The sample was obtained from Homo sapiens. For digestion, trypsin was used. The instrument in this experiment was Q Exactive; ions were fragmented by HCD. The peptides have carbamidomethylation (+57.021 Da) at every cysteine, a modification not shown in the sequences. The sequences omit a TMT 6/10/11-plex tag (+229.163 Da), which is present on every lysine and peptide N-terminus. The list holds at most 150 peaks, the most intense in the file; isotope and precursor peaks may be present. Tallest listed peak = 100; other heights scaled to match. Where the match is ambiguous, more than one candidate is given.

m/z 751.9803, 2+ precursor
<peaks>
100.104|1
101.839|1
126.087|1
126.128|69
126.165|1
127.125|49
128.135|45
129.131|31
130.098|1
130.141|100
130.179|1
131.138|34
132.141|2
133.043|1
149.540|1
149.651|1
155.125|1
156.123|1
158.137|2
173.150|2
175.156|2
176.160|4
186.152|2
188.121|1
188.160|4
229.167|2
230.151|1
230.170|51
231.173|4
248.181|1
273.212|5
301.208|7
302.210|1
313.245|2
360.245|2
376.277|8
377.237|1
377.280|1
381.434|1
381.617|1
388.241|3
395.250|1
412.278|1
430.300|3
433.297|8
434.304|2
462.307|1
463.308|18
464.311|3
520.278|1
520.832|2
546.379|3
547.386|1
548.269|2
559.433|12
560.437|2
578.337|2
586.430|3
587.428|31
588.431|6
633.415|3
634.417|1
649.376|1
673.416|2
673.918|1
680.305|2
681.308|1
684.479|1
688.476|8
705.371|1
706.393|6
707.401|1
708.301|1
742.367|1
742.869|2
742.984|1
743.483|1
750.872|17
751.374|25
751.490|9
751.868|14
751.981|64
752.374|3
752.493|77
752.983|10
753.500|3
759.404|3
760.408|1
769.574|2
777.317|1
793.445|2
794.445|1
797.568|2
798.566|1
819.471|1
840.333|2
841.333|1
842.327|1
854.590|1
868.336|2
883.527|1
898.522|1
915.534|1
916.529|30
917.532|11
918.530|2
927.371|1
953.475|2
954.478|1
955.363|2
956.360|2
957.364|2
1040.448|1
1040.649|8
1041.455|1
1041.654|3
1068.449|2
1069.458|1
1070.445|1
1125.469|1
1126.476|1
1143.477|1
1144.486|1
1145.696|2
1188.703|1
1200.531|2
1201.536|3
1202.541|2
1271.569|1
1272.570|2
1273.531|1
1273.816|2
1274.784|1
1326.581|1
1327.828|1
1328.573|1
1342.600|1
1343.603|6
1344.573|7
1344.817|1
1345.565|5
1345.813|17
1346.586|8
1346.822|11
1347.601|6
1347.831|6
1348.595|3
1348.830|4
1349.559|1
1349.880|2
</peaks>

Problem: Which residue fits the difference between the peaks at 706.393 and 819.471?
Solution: Observed 113.078, residue mass 113.084, matched to leucine or isoleucine (L/I).

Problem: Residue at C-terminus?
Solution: Lysine, symbol K.

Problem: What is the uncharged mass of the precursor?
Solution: That works out to 1501.946 Da: (m/z − 1.00728) × 2.

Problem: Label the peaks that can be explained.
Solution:
mz,ion
376.277,y1
463.308,y2
578.337,y3
649.376,y4
706.393,y5
819.471,y6
916.529,y7
587.428,b1
684.479,b2
797.568,b3
854.590,b4
1040.649,b6
520.832,b6²⁺
898.522,y7-H2O
559.433,a1
769.574,a3
742.984,precursor-H2O²⁺
751.981,precursor²⁺
230.170,intact tag
126.128,reporter
127.125,reporter
128.135,reporter
129.131,reporter
130.141,reporter
131.138,reporter
132.141,reporter 13C
231.173,intact tag 13C
377.280,y1 13C
464.311,y2 13C
560.437,a1 13C
588.431,b1 13C
707.401,y5 13C
743.483,precursor-H2O²⁺ 13C
798.566,b3 13C
917.532,y7 13C
918.530,y7 13C2
1041.654,b6 13C

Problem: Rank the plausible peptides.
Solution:
  KPIGADSK | confident, 99%
Apparently also in the isolation window: ASCCCSLGK (2+, m/z 750.87): b2 388.241, y2 433.297, y3 546.379, b3 548.269, y4 633.415, b4 708.301, y5 793.445, b5 868.336, y6 953.475, b6 955.363, b7 1068.449, b8 1125.469, y8 1200.531